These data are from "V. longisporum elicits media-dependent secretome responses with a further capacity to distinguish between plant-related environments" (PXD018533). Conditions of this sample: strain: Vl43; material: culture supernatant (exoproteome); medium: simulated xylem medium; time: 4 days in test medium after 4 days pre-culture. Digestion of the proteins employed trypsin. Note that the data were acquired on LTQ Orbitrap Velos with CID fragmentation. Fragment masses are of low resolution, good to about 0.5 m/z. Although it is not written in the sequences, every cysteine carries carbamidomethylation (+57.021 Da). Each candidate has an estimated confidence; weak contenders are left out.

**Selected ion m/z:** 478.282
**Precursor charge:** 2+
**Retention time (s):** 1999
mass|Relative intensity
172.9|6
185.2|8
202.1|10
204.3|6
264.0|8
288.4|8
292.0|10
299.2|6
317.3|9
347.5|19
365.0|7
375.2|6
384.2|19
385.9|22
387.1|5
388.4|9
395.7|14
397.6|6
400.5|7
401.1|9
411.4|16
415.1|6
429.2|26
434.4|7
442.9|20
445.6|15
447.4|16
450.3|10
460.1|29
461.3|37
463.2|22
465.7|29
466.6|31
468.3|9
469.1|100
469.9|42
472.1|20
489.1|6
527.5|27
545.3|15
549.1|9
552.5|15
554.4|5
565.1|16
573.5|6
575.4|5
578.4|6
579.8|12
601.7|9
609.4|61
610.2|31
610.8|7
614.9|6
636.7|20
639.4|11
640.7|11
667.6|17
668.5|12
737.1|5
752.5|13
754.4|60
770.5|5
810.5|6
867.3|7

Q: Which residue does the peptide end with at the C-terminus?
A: It is lysine (K).

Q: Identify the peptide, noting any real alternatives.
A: NSNIPLIGK (95%)

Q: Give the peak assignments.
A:
204.3 y2 +GK
317.3 y3 +I
527.5 y5 +PL
754.4 y7 +NI
202.1 b2 +NS
429.2 b4 +NI
639.4 b6 +PL
752.5 b7 +I
469.1 parent-18(2+)